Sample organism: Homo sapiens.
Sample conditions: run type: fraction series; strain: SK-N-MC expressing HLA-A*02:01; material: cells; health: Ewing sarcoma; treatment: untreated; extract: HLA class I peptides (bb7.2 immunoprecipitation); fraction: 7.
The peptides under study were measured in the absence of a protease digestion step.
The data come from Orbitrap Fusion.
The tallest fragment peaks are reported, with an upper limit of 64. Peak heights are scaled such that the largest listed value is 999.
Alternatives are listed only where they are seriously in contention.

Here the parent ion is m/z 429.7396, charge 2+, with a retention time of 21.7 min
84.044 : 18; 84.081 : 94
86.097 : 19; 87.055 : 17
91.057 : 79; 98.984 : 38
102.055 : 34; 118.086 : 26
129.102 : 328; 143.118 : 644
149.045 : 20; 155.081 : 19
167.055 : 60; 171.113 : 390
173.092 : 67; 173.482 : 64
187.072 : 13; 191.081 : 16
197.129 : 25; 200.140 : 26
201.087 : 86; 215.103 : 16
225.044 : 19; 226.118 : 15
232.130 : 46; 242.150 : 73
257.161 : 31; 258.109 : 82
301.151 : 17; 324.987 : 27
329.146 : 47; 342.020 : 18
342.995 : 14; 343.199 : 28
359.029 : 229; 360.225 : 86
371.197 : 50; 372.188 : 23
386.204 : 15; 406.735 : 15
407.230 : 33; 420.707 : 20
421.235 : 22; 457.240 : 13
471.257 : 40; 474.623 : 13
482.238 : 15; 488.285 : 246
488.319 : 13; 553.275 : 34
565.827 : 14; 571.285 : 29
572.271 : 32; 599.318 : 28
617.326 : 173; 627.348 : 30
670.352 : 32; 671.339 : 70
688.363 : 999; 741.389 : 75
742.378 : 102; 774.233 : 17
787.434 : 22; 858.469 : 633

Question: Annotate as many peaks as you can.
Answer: y1+ +V at 118.086, y2+ +N at 232.130, y3+ +K at 360.225, y5+ +GA at 488.285, y6+ +E at 617.326, y7+ +A at 688.363, y8+ +V at 787.434, b2+ +AV at 171.113, b3+ +A at 242.150, b4+ +E at 371.197, b7+ +GAK at 627.348, b8+ +N at 741.389, y2-NH3+ at 215.103, y3-NH3+ at 343.199, y5-NH3+ at 471.257, y6-H2O+ at 599.318, y7-H2O+ at 670.352, y7-NH3+ at 671.339, a2+ at 143.118, prec+ at 858.469, int AE-CO at 173.092, int EG at 187.072, int AK at 200.140, int AE at 201.087, int GAK at 257.161, int AEG at 258.109, int AEGA at 329.146, int EGAK at 386.204, imm E-H2O at 84.044, imm K-NH3 at 84.081, imm N at 87.055, imm E at 102.055

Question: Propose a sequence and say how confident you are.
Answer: AVAEGAKNV
Match probability: 0.99
Alternatives: none found

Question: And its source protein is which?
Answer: Serine/threonine-protein kinase N1 (PKN1, Q16512), residues 227 to 235 (other genes whose proteins hold it: 2).